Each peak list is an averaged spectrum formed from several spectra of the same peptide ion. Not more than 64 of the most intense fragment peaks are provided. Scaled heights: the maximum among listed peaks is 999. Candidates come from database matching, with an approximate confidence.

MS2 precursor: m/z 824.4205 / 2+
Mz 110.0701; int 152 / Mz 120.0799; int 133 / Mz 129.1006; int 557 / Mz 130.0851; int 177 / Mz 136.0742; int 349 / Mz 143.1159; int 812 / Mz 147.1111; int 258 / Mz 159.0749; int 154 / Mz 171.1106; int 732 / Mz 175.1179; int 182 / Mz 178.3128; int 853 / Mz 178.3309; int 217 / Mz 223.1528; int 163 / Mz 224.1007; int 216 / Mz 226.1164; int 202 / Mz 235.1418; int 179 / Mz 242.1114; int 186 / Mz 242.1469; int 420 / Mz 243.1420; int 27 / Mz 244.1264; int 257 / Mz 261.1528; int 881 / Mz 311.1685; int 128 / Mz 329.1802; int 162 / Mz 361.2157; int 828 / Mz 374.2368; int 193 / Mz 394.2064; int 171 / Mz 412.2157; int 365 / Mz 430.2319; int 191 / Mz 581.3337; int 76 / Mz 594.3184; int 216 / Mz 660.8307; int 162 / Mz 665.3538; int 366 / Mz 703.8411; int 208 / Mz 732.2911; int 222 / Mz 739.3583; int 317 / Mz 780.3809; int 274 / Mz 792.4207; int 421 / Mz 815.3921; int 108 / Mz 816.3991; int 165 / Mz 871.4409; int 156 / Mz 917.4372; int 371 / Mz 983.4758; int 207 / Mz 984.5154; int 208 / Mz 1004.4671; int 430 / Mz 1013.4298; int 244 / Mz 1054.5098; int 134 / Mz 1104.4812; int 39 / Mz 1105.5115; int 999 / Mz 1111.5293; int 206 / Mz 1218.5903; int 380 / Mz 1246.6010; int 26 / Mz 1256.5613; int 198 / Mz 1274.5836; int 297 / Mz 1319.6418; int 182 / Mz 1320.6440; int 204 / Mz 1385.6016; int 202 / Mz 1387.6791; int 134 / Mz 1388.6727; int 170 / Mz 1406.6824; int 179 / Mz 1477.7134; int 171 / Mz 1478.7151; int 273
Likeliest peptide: AVASTITSHDAGYINK (secure, 99%)
PTMs: none
Molecular formula: C71H114N20O25
Matched intensity: 67%
Organism: Escherichia coli
Fragment annotation:
Mz 110.0701; int 152; ion imm H / Mz 120.0799; int 133; ion unassigned / Mz 129.1006; int 557; ion y1-H2O / Mz 130.0851; int 177; ion y1-NH3 / Mz 136.0742; int 349; ion imm Y / Mz 143.1159; int 812; ion a2 / Mz 147.1111; int 258; ion y1 / Mz 159.0749; int 154; ion internal AS / Mz 171.1106; int 732; ion b2 / Mz 175.1179; int 182; ion unassigned / Mz 178.3128; int 853; ion unassigned / Mz 178.3309; int 217; ion unassigned / Mz 223.1528; int 163; ion unassigned / Mz 224.1007; int 216; ion unassigned / Mz 226.1164; int 202; ion unassigned / Mz 235.1418; int 179; ion unassigned / Mz 242.1114; int 186; ion unassigned / Mz 242.1469; int 420; ion b3 / Mz 243.1420; int 27; ion y2-H2O / Mz 244.1264; int 257; ion y2-NH3 / Mz 261.1528; int 881; ion y2 / Mz 311.1685; int 128; ion b4-H2O / Mz 329.1802; int 162; ion b4 / Mz 361.2157; int 828; ion unassigned / Mz 374.2368; int 193; ion y3 / Mz 394.2064; int 171; ion unassigned / Mz 412.2157; int 365; ion b5-H2O / Mz 430.2319; int 191; ion unassigned / Mz 581.3337; int 76; ion unassigned / Mz 594.3184; int 216; ion y5 / Mz 660.8307; int 162; ion unassigned / Mz 665.3538; int 366; ion y6 / Mz 703.8411; int 208; ion y13^2 / Mz 732.2911; int 222; ion unassigned / Mz 739.3583; int 317; ion y14^2 / Mz 780.3809; int 274; ion y7 / Mz 792.4207; int 421; ion unassigned / Mz 815.3921; int 108; ion unassigned / Mz 816.3991; int 165; ion unassigned / Mz 871.4409; int 156; ion unassigned / Mz 917.4372; int 371; ion y8 / Mz 983.4758; int 207; ion b10 / Mz 984.5154; int 208; ion unassigned / Mz 1004.4671; int 430; ion y9 / Mz 1013.4298; int 244; ion unassigned / Mz 1054.5098; int 134; ion b11 / Mz 1104.4812; int 39; ion unassigned / Mz 1105.5115; int 999; ion y10 / Mz 1111.5293; int 206; ion b12 / Mz 1218.5903; int 380; ion y11 / Mz 1246.6010; int 26; ion a13 / Mz 1256.5613; int 198; ion unassigned / Mz 1274.5836; int 297; ion b13 / Mz 1319.6418; int 182; ion y12 / Mz 1320.6440; int 204; ion y12 13C / Mz 1385.6016; int 202; ion unassigned / Mz 1387.6791; int 134; ion b14 / Mz 1388.6727; int 170; ion y13-H2O / Mz 1406.6824; int 179; ion y13 / Mz 1477.7134; int 171; ion y14 / Mz 1478.7151; int 273; ion y14 13C

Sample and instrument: Organism(s): Escherichia coli. Peptides were fragmented with HCD.